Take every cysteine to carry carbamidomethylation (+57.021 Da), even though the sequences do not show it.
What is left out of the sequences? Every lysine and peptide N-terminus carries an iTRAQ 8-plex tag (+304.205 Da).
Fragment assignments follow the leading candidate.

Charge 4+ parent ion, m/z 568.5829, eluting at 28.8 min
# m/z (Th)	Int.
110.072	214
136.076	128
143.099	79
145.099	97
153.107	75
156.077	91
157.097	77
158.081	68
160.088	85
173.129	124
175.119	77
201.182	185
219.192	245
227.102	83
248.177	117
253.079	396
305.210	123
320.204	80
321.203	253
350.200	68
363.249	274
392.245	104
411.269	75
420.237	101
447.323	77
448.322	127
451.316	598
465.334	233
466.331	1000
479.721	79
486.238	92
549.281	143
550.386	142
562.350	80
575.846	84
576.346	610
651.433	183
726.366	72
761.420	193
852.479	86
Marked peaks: 451.32 [y1], 550.39 [y2], 651.43 [y3], 420.24 [b1], 549.28 [b2], 576.35 [b5++], 761.42 [b9++], 852.48 [b11-H2O++], 392.25 [a1], 305.21 [tag ion]
Proposed sequence: DEIGKPESGVTVK 90%
Modifications: only the fixed ones; Calculated mass: 2270.3250 Da; Error: -9.9 ppm; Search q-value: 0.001

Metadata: The sample is from Penaeus vannamei. Recorded for this sample: material: hepatopancreas; treatment: white spot syndrome virus infection; time: 12 h post infection. The proteins had been digested by trypsin. The measurements were made on Q Exactive HF.